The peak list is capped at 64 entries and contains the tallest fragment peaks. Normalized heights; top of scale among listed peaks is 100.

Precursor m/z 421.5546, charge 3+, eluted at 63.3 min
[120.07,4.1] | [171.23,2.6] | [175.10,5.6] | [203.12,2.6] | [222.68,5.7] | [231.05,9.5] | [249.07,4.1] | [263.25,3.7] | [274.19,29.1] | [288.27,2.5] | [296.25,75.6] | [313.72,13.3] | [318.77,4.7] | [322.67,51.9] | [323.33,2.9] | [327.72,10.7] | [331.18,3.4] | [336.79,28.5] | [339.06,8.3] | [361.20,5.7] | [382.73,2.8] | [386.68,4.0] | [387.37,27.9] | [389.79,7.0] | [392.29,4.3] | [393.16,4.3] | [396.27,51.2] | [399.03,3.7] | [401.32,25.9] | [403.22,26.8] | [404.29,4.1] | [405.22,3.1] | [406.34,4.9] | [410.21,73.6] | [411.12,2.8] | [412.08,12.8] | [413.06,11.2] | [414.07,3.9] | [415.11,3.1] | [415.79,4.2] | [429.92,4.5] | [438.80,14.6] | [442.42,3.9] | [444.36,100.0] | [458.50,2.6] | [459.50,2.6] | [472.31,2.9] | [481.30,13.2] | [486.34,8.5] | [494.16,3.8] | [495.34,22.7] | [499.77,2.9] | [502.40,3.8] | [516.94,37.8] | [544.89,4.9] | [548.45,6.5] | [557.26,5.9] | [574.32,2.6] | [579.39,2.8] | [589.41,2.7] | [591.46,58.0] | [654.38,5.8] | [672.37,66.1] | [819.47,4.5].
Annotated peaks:
mz,ion
175.10,y1 +R
274.19,y2 +V
387.37,y3 +L
444.36,y4 +G
591.46,y5 +F
296.25,y5++
516.94,y9++
231.05,b2 +DD
502.40,b4 +DR
672.37,b6 +GL
336.79,b6++
819.47,b7 +F
410.21,b7++
438.80,b8++ +G
495.34,b9++ +L
544.89,b10++ +V
654.38,b6-H2O
327.72,b6-H2O++
401.32,b7-H2O++
486.34,b9-H2O++
203.12,a2
120.07,imm F
Peptide: DDDRGLFGLVR
Reliability: 0.99
Formula: C54H87N17O18 | Monoisotopic mass: 1261.6415 Da | Cleavages seen: 7 of 10 | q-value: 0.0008 | Protein match: Protocadherin Fat 4 (CGI_10011029, K1QB61) | Location: 1203-1213 | Protein's organism: Magallana gigas | Measured neutral mass: 1261.642 Da | Residues whose order the peaks leave open: D3-R4, G5-L6

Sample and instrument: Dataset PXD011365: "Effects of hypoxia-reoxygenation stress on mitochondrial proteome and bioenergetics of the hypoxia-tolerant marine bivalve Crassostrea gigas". This sample is of Magallana gigas origin. Recorded for this sample: material: gill mitochondria. Proteins were proteolysed with trypsin. For these spectra the fragmentation method was CID. Expect fragment mass errors of up to 0.5 m/z.